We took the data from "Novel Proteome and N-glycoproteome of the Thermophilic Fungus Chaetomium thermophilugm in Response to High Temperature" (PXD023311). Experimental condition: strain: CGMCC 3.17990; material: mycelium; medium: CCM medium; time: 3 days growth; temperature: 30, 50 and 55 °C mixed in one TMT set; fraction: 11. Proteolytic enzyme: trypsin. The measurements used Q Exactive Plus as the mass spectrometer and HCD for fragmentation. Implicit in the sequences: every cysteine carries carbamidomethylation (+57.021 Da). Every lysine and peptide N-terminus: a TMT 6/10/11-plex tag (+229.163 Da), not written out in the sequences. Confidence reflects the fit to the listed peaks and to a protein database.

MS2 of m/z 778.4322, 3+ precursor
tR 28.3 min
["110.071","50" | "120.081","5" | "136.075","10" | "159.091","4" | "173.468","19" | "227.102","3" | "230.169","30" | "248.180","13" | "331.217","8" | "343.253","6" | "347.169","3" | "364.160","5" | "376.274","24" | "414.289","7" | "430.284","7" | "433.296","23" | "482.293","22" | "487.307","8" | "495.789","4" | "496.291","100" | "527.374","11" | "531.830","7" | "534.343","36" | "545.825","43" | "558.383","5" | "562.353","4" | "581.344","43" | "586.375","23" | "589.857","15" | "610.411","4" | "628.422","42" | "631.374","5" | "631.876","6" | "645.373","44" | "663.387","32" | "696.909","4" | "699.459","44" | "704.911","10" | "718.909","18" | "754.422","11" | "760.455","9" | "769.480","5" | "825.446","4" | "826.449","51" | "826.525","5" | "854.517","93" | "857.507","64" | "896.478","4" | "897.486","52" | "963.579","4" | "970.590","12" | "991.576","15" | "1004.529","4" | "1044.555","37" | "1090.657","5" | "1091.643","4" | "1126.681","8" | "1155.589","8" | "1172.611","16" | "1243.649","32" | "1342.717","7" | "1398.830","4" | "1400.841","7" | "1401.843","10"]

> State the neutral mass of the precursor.
Neutral mass = 3 × (m/z − 1.00728) = 2332.275 Da.

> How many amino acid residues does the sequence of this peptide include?
17 residues in total.

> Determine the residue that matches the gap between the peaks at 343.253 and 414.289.
Observed difference: 71.036. Matching residue: alanine (A). Residue mass: 71.037.

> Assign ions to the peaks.
376.274 y1, 433.296 y2, 534.343 y3, 663.387 y4, 826.449 y5, 897.486 y6, 1044.555 y7, 1172.611 y8, 1243.649 y9, 1342.717 y10, 343.253 b1, 414.289 b2, 527.374 b3, 628.422 b4, 854.517 b6, 991.576 b7, 496.291 b7²⁺, 545.825 b8²⁺, 581.344 b9²⁺, 645.373 b10²⁺, 718.909 b11²⁺, 754.422 b12²⁺, 1155.589 y8-NH3, 610.411 b4-H2O, 826.525 a6, 963.579 a7, 227.102 internal PE, 347.169 internal AQF, 364.160 internal PEH, 110.071 imm. H, 120.081 imm. F, 136.075 imm. Y, 230.169 whole tag

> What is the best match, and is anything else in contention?
1) LALTPEHVAQFAYETGK, probability 99%

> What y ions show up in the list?
y1, y2, y3, y4, y5, y6, y7, y8, y9 and y10.

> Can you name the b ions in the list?
b1, b2, b3, b4, b6, b7, b8, b9, b10, b11 and b12.